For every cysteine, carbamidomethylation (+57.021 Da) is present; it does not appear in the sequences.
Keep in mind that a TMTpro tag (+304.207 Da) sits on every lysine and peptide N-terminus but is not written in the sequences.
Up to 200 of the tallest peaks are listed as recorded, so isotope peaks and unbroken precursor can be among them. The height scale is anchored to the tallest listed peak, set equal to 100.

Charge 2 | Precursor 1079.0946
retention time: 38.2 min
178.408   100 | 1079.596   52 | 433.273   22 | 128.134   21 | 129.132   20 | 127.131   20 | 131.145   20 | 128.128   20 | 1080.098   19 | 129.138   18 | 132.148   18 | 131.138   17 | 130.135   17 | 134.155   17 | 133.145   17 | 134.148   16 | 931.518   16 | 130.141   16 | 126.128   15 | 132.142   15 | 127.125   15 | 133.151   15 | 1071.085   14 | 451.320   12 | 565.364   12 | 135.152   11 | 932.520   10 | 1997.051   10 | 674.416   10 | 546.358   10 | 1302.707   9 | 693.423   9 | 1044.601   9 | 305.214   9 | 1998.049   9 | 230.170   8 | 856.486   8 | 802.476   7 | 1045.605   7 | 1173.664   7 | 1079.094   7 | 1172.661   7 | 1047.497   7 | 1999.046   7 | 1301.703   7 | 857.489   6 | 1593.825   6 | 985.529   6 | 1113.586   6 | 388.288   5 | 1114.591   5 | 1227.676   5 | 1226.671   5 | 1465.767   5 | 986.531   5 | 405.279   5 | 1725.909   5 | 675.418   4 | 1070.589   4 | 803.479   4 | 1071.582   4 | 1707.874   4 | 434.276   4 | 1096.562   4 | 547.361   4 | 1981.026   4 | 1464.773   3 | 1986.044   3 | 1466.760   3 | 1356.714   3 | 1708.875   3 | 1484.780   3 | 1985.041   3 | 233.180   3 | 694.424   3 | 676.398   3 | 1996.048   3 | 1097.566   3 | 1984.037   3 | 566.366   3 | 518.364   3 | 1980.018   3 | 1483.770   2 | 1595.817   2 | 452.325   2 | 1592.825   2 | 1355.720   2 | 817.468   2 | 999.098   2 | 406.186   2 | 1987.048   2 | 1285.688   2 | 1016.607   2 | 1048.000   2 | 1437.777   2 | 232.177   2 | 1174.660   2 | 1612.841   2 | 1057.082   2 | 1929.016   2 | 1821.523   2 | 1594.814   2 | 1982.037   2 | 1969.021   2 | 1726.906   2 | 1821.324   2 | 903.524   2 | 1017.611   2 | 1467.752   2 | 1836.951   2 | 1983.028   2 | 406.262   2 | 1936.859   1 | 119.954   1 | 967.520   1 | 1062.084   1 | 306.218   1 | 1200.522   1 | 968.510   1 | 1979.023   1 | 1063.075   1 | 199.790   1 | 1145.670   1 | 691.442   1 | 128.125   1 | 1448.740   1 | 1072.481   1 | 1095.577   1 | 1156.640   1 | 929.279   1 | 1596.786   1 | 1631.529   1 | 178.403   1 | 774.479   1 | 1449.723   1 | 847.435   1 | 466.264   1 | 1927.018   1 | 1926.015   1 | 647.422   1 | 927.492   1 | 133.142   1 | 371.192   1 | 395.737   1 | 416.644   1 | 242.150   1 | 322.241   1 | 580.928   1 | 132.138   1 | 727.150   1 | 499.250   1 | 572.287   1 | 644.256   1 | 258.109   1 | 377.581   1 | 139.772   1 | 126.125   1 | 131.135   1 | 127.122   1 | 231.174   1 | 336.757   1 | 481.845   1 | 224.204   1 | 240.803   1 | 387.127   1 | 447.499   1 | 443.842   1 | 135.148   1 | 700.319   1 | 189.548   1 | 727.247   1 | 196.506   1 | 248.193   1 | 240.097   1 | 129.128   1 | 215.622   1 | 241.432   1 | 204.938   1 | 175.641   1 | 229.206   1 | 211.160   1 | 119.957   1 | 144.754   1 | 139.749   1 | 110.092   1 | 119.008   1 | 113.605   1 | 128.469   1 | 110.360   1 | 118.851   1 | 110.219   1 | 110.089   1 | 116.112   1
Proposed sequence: QLQQELQEYQNK - 99%
Modified residues: only the fixed ones | Theoretical neutral mass: 2156.1723 Da | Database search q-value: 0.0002 | Protein: Intersectin-2 (ITSN2, Q9NZM3) | Protein positions: 539-550 | Organism: Homo sapiens | Residues the ladder does not order: none
What each peak is:
- 451.320: y1
- 565.364: y2
- 693.423: y3
- 856.486: y4
- 985.529: y5
- 1113.586: y6
- 1226.671: y7
- 1355.720: y8
- 1483.770: y9
- 433.273: b1
- 546.358: b2
- 674.416: b3
- 802.476: b4
- 931.518: b5
- 1044.601: b6
- 1172.661: b7
- 1301.703: b8
- 1464.773: b9
- 1592.825: b10
- 676.398: y3-NH3
- 967.520: y5-H2O
- 968.510: y5-NH3
- 1095.577: y6-H2O
- 1096.562: y6-NH3
- 1465.767: y9-H2O
- 1593.825: y10-H2O
- 1707.874: y11-NH3
- 405.279: a1
- 518.364: a2
- 774.479: a4
- 903.524: a5
- 1016.607: a6
- 1070.589: precursor-NH3++
- 1079.094: precursor++
- 240.097: QE-H2O internal
- 242.150: LQ internal
- 258.109: QE internal
- 371.192: QEL internal
- 499.250: LQQE internal
- 305.214: cleaved tag
- 126.125: reporter ion
- 126.128: reporter ion
- 127.122: reporter ion
- 127.125: reporter ion
- 127.131: reporter ion
- 128.125: reporter ion
- 128.128: reporter ion
- 128.134: reporter ion
- 129.128: reporter ion
- 129.132: reporter ion
- 129.138: reporter ion
- 130.135: reporter ion
- 130.141: reporter ion
- 131.135: reporter ion
- 131.138: reporter ion
- 131.145: reporter ion
- 132.138: reporter ion
- 132.142: reporter ion
- 132.148: reporter ion
- 133.142: reporter ion
- 133.145: reporter ion
- 133.151: reporter ion
- 134.148: reporter ion
- 134.155: reporter ion
- 135.148: reporter ion
- 135.152: reporter ion
- 306.218: cleaved tag M+1
- 434.276: b1 M+1
- 452.325: y1 M+1
- 547.361: b2 M+1
- 566.366: y2 M+1
- 675.418: b3 M+1
- 694.424: y3 M+1
- 803.479: b4 M+1
- 857.489: y4 M+1
- 932.520: b5 M+1
- 986.531: y5 M+1
- 1017.611: a6 M+1
- 1045.605: b6 M+1
- 1097.566: y6-NH3 M+1
- 1114.591: y6 M+1
- 1173.664: b7 M+1
- 1174.660: b7 M+2
- 1227.676: y7 M+1
- 1302.707: b8 M+1
- 1356.714: y8 M+1
- 1466.760: y9-H2O M+1
- 1467.752: y9-H2O M+2
- 1484.780: y9 M+1
- 1708.875: y11-NH3 M+1

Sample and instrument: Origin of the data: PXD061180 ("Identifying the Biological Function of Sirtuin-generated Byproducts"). This one is from Homo sapiens. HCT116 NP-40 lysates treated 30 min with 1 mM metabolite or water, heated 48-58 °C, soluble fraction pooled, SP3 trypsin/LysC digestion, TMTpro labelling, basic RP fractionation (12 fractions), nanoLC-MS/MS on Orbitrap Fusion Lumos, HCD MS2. Recorded for this sample: strain: HCT116; material: cell lysate; extract: soluble fraction after 48-58 °C heat gradient; multiplexed treatments: water control, O-acetyl-ADP-ribose, ADP-ribose, nicotinamide, NAD, AMP (1 mM each). Digestion was done with trypsin. The fragmentation method was HCD, and the measurements were made on Orbitrap Fusion Lumos.